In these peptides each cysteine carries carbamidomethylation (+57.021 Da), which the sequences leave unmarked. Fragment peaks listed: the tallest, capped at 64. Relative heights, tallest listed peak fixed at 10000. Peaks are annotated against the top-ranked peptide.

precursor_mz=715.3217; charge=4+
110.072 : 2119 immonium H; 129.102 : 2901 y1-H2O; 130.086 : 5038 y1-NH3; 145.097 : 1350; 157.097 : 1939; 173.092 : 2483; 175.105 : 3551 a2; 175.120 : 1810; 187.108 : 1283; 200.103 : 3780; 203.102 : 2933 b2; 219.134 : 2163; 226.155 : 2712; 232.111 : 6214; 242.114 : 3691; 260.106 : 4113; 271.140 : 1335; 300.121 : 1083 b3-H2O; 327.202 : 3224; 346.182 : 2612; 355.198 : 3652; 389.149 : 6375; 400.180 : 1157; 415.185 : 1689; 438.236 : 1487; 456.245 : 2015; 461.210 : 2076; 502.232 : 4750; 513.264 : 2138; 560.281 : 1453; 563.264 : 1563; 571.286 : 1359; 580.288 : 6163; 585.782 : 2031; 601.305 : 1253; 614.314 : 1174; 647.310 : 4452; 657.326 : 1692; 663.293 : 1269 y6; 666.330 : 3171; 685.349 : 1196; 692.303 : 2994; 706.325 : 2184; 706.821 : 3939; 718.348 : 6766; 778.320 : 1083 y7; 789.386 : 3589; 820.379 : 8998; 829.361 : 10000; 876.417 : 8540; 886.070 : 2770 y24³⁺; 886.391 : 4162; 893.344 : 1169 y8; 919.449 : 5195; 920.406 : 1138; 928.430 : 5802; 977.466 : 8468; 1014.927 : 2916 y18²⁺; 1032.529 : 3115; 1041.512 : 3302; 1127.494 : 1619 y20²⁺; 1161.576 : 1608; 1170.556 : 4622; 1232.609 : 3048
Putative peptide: TTDVSTPKPAVIHECAEEDDSENGEK
Estimated confidence: possible
Probable co-eluting peptide: CVELVHEEMQR (2+, m/z 715.33): 175.120 = y1, 260.106 = b2, 389.149 = b3, 502.232 = b4, 692.303 = y5, 829.361 = y6, 928.430 = y7, 1041.512 = y8, 1170.556 = y9

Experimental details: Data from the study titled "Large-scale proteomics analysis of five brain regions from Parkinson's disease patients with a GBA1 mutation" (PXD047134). Sample source (organism): Homo sapiens. Conditions of this sample: material: brain tissue; clinical group: idiopathic Parkinson's disease. Protease used: trypsin. Fragmentation by HCD; spectra measured on Q Exactive HF.